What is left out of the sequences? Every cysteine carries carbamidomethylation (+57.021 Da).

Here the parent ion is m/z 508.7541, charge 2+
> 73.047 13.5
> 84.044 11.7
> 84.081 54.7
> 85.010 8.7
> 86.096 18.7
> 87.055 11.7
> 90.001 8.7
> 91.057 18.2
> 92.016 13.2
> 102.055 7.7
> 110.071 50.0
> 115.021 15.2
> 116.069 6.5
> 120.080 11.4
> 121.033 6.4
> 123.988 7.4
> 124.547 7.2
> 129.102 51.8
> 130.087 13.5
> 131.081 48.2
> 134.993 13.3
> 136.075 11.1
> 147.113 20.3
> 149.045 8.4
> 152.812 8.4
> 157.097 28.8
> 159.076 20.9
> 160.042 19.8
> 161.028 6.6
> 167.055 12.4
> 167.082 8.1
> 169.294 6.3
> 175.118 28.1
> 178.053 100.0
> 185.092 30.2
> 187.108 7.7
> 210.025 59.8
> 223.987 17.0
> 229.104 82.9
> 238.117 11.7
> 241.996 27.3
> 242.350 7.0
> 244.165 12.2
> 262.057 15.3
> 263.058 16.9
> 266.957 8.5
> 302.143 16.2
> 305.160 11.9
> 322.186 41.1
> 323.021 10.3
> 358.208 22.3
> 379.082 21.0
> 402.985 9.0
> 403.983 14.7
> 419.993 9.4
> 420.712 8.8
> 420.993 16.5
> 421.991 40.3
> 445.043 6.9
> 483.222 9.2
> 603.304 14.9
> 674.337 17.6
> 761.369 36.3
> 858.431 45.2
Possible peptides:
1) SAPSASGTPNK	0.99
PTMs: none
Elemental formula: C41H69N13O17
Calculated mass: 1015.4934 Da
Protein match: Caldesmon 1 (Cald1, E9QA15)
Protein's organism: Mus musculus
Observed mass: 1015.494 Da
Interpreted peaks:
84.081 imm(K-NH3)
129.102 y1-H2O
131.081 a2
858.431 y9
761.369 y8
358.208 y3
159.076 b2
147.113 y1
674.337 y7
603.304 y6
130.087 y1-NH3
87.055 imm(N)
238.117 b3-H2O
483.222 b6-H2O
420.712 y9-H2O(2+)

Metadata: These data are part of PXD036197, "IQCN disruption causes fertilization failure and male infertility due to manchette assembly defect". Sample source (organism): Mus musculus. The sample: strain: C57BL/6J; material: testis; time: 8 weeks of age; extract: calmodulin immunoprecipitation eluate. Digestion protease: trypsin. Spectrometer: Q Exactive HF. Peaks come from MaxQuant's processed lists, in which most multiply charged fragments are given as 1+.